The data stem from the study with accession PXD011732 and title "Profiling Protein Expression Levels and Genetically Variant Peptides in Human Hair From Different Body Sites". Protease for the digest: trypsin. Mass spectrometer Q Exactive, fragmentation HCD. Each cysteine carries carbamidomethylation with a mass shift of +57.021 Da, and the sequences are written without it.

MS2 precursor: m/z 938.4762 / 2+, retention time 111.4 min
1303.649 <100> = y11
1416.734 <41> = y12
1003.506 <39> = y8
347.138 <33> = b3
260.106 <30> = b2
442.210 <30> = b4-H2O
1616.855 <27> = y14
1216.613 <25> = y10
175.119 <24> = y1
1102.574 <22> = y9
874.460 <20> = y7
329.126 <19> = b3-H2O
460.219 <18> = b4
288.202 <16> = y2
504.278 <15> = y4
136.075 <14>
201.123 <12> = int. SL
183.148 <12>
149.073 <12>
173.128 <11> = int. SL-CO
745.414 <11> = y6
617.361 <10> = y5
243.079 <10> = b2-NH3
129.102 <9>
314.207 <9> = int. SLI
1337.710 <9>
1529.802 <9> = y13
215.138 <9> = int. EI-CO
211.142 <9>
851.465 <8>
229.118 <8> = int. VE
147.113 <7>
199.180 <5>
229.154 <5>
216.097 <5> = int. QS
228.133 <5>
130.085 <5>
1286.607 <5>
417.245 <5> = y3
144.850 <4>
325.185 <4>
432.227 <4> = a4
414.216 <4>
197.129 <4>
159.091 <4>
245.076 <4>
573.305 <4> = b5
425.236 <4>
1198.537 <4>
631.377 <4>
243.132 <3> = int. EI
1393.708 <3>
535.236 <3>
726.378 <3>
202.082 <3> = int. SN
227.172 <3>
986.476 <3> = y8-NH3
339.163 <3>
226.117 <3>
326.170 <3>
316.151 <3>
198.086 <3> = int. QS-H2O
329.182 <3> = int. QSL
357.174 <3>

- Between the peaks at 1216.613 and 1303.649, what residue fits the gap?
  The peaks are 87.036 apart, matching serine (S) with residue mass 87.032.

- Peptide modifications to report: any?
  Modifications to report: none.

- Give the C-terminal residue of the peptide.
  Arginine, symbol R.

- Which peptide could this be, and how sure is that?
  MQSLISNVEEQLSEIR - 0.99

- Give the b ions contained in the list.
  b2, b3, b4 and b5.

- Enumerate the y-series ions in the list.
  y1, y2, y3, y4, y5, y6, y7, y8, y9, y10, y11, y12, y13 and y14.

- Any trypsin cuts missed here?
  The peptide contains none.

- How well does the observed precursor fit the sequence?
  The m/z should be 938.4777 in theory, so the error is -1.6 ppm.